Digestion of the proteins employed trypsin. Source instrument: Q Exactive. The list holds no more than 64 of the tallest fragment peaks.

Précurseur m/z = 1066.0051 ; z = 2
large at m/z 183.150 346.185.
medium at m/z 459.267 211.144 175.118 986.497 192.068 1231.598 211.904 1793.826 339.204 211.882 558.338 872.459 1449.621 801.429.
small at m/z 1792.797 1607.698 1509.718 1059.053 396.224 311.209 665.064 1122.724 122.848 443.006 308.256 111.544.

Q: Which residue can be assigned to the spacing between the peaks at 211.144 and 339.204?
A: That is a gap of 128.060, so it matches glutamine (Q) (residue mass 128.059).

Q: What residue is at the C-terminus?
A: The residue is arginine (R).

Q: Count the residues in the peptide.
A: 21 residues long.

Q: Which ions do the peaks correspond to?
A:
ion	m/z
y1 +R	175.118
y3 +GN	346.185
y4 +I	459.267
y5 +V	558.338
y7 +NE	801.429
y8 +A	872.459
y9 +N	986.497
y11 +NM	1231.598
y15	1607.698
y18 +GGA	1792.797
b2 +PI	211.144
b3 +Q	339.204
b4 +G	396.224
a2	183.150
a3	311.209

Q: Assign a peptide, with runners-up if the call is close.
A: PIQGGAGTSMNMNANEVIGNR
Certainty: firm, 99%